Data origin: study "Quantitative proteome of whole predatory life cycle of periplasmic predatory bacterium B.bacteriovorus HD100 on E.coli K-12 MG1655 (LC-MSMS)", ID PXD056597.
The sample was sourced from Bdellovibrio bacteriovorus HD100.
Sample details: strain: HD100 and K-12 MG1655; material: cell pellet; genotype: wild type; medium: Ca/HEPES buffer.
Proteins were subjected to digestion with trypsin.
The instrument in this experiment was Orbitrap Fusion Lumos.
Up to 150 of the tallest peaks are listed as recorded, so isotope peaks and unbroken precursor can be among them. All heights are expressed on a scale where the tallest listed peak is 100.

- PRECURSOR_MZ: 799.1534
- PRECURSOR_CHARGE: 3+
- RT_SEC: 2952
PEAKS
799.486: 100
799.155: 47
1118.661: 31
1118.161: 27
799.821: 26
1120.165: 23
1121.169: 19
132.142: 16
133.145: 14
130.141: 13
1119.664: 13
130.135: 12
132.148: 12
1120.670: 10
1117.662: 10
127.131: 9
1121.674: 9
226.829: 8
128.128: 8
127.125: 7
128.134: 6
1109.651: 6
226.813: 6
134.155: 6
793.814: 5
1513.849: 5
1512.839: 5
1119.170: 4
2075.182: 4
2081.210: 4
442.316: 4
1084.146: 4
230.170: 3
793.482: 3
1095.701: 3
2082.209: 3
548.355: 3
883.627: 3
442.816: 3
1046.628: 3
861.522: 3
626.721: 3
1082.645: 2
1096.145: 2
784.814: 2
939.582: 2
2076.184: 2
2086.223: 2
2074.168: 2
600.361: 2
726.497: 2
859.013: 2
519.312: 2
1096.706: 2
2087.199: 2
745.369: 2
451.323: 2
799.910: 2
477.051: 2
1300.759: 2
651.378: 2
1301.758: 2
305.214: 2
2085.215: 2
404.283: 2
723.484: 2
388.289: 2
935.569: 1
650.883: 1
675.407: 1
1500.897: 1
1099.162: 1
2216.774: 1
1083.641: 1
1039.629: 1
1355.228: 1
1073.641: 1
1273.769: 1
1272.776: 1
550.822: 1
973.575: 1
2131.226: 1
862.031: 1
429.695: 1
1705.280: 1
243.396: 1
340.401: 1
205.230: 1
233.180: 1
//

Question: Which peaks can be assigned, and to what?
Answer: y_1 (451.323), y_2 (883.627), y_2++ (442.316), y_4 (1095.701), y_4++ (548.355), b_1 (404.283), b_2 (519.312), b_3 (675.407), b_7++ (550.822), b_8++ (600.361), b_9 (1300.759), b_9++ (650.883), b_11 (1512.839), b_7-H2O (1082.645), parent-NH3+++ (793.482), parent+++ (799.155), cleaved tag (305.214), reporter (127.125), reporter (127.131), reporter (128.128), reporter (128.134), reporter (130.135), reporter (130.141), reporter (132.142), reporter (132.148), reporter (133.145), reporter (134.155), y_2++ iso1 (442.816), parent-NH3+++ iso1 (793.814), parent+++ iso1 (799.486), parent+++ iso2 (799.821), b_7-H2O iso1 (1083.641), y_4 iso1 (1096.706), b_9 iso1 (1301.758), b_11 iso1 (1513.849)

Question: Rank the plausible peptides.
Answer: [TMTpro]-VDRPQVTVTPDK[TMTpro]K[TMTpro] - 0.99